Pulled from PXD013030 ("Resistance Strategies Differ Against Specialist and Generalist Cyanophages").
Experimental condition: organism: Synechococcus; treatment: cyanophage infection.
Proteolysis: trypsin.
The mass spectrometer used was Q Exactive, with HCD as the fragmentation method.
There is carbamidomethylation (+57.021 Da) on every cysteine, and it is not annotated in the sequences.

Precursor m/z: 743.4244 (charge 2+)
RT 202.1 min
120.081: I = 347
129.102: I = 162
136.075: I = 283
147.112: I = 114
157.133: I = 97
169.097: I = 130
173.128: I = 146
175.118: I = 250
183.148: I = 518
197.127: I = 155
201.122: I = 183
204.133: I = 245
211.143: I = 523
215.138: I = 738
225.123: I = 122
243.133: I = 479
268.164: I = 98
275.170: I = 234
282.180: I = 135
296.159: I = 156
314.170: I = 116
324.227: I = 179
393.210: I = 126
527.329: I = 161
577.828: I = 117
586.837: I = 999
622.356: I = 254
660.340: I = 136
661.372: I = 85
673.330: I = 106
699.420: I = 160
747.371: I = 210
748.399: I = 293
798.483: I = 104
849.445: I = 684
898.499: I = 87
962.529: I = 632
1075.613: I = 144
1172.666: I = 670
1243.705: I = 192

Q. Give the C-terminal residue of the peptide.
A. Lysine (K)

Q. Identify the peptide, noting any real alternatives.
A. EIAPLLTSCLLAGK, fairly confident, 90%

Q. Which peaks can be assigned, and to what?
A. 129.102 (y(1)-H2O), 147.112 (y(1)), 169.097 (AP internal), 183.148 (PL-CO internal), 204.133 (y(2)), 211.143 (PL internal), 215.138 (a(2)), 225.123 (b(2)-H2O), 243.133 (b(2)), 275.170 (y(3)), 282.180 (IAP internal), 296.159 (b(3)-H2O), 314.170 (b(3)), 324.227 (PLL internal), 393.210 (b(4)-H2O), 577.828 (y(11)-H2O++), 586.837 (y(11)++), 622.356 (y(12)++), 661.372 (y(6)), 748.399 (y(7)), 849.445 (y(8)), 962.529 (y(9)), 1075.613 (y(10)), 1172.666 (y(11)), 1243.705 (y(12))

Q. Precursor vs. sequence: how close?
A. That is an error of +4.7 ppm, since the calculated m/z is 743.4209.